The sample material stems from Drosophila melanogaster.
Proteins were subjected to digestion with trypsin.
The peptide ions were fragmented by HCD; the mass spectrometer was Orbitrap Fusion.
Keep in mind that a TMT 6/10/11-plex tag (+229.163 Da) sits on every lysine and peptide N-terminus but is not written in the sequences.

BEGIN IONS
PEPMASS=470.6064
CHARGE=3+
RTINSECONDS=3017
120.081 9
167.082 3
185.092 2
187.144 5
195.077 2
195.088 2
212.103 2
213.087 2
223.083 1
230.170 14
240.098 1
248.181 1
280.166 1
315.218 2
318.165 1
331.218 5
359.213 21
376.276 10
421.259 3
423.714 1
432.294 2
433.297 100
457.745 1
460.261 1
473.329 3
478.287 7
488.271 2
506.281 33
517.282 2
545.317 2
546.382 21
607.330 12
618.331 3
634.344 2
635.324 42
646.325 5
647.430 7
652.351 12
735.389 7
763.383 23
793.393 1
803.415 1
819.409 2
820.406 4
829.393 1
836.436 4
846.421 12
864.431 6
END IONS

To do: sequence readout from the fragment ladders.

Neutral mass 1408.797 Da (precursor m/z 470.6064, 3+).

The y series is read from the C-terminus and starts from water plus a proton (19.018):
y1 376.276: +357.258 = K(+229.16)
y2 433.297: +57.021 = G
y3 546.382: +113.085 = L/I
y4 647.430: +101.048 = T
Between the last y ion and the whole peptide (MH+): 762.37 = a stretch of undetermined residues

Start at 1.007 (a proton) and follow the b series from the N-terminus:
b1 359.213: +358.206 = E with the terminal +229.16
b2 506.281: +147.068 = F
b3 635.324: +129.043 = E
b4 763.383: +128.059 = Q
b5 864.431: +101.048 = T
From the last b ion to the whole peptide (MH+, less water): 527.36 = a stretch of undetermined residues

The match is the peptide EFEQTIGK. Its calculated mass is 1408.797 Da. These steps cannot tell L from I.

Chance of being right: 0.99
Fragment annotation:
imm(F): 120.081
whole tag: 230.170
a1: 331.218
b1: 359.213
y1: 376.276
y2: 433.297
a2: 478.287
b2-H2O: 488.271
b2: 506.281
y3: 546.382
a3: 607.330
b3: 635.324
y4: 647.430
a4: 735.389
b4: 763.383
a5: 836.436
b5-H2O: 846.421
b5: 864.431